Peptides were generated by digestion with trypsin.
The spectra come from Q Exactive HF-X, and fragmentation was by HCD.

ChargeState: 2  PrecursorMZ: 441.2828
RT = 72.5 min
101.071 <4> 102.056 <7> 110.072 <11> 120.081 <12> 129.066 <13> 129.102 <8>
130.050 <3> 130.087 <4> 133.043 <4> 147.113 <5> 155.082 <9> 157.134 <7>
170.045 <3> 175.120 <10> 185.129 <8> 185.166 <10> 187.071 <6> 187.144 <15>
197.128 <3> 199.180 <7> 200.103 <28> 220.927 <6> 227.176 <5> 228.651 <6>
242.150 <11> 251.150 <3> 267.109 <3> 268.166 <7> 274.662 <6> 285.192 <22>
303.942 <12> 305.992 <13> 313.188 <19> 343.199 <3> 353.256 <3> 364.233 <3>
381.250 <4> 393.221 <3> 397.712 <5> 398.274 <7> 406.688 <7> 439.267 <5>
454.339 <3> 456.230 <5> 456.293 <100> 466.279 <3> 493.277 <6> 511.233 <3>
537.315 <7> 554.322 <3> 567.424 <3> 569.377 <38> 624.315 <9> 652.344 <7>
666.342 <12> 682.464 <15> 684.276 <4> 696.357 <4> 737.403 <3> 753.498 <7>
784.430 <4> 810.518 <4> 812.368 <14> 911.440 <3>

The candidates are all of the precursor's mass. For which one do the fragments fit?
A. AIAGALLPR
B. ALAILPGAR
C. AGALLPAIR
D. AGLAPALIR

Best fit: C

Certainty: secure, 99%
Fragment assignments: 101.071 [a2], 129.066 [b2], 157.134 [internal-AL-CO], 175.120 [y1], 185.129 [internal-AL], 199.180 [internal-LL-CO], 200.103 [b3], 227.176 [internal-LL], 228.651 [y4++], 242.150 [internal-GAL], 285.192 [y5++], 313.188 [b4], 439.267 [y4-NH3], 456.293 [y4], 569.377 [y5], 682.464 [y6], 753.498 [y7], 810.518 [y8]